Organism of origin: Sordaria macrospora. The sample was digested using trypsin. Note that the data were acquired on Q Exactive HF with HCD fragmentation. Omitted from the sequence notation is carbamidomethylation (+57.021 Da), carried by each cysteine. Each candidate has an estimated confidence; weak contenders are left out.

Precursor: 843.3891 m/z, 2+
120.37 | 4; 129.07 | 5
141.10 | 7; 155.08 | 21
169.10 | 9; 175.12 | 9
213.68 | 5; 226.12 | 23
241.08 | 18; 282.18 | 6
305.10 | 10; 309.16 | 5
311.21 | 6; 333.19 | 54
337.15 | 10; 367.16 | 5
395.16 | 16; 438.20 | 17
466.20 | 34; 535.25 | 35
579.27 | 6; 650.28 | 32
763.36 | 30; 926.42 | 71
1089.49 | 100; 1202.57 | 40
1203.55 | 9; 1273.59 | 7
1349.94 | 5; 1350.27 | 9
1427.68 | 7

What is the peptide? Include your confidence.
EEGPALYYIDSDGTR - very high, 99%

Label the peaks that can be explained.
- 141.10: PA-CO internal
- 155.08: GP internal
- 169.10: PA internal
- 175.12: y1
- 226.12: GPA internal
- 241.08: b2-H2O
- 282.18: PAL internal
- 333.19: y3
- 395.16: b4-H2O
- 466.20: b5-H2O
- 535.25: y5
- 650.28: y6
- 763.36: y7
- 926.42: y8
- 1089.49: y9
- 1202.57: y10
- 1427.68: y13

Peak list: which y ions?
y1, y3, y5, y6, y7, y8, y9, y10 and y13.

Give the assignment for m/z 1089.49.
m/z 1089.49 is due to y9, that is, the last 9 residues (YYIDSDGTR), charge 1+.

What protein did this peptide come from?
Proteasome subunit beta (SMACR_02780, A0A8S8ZVE2), residues 176 to 190.